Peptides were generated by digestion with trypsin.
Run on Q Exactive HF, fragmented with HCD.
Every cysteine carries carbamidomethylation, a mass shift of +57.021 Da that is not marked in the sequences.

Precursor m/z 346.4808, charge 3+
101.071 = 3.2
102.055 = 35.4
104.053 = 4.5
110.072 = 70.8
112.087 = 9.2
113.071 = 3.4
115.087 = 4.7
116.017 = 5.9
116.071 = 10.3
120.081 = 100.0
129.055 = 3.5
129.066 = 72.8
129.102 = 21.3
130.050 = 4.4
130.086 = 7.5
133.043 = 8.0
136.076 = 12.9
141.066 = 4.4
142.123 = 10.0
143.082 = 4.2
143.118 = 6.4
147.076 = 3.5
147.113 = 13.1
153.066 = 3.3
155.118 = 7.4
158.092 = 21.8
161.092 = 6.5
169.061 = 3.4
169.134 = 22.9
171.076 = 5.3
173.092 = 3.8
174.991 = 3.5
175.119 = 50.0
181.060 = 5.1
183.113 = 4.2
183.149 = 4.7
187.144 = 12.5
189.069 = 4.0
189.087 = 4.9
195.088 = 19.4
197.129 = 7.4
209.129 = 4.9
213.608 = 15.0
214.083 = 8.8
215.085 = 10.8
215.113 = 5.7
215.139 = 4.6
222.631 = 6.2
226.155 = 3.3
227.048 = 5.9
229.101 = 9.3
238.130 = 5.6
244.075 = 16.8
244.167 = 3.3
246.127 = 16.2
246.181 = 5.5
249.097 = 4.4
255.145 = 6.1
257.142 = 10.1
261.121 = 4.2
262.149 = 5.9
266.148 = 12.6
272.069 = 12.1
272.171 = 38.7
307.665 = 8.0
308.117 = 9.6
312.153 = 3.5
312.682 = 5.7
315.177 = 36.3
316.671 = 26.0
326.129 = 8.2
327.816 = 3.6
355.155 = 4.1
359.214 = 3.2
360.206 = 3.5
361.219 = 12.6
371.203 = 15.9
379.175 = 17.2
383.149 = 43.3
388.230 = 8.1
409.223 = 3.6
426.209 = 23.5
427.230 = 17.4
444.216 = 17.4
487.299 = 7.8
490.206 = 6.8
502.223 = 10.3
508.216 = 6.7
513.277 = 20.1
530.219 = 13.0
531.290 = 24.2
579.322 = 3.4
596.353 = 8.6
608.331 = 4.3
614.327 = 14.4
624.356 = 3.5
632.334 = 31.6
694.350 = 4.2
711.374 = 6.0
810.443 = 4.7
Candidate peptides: {"HGMGFEGM(+15.99)R": "98%"}
Calculated monoisotopic mass: 1036.4219 Da; Precursor mass error: -1.3 ppm; Matched intensity: 39%; Backbone bonds with an ion: 6 of 8; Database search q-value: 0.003; Observed mass: 1036.421 Da; Order taken from the database: H1-G2, G7-M8
Peak labels: 175.119 y(1) +R, 379.175 y(3) +GM(+15.99), 508.216 y(4) +E, 195.088 b(2) +HG, 326.129 b(3) +M, 383.149 b(4) +G, 530.219 b(5) +F, 158.092 y(1)-NH3, 153.066 y(2)-NH3++, 315.177 y(3)-CH4SO, 444.216 y(4)-CH4SO, 490.206 y(4)-H2O, 308.117 b(3)-H2O, 355.155 a(4), 502.223 a(5), 102.055 imm(E), 104.053 imm(M), 110.072 imm(H), 112.087 imm(R-NH3), 120.081 imm(F)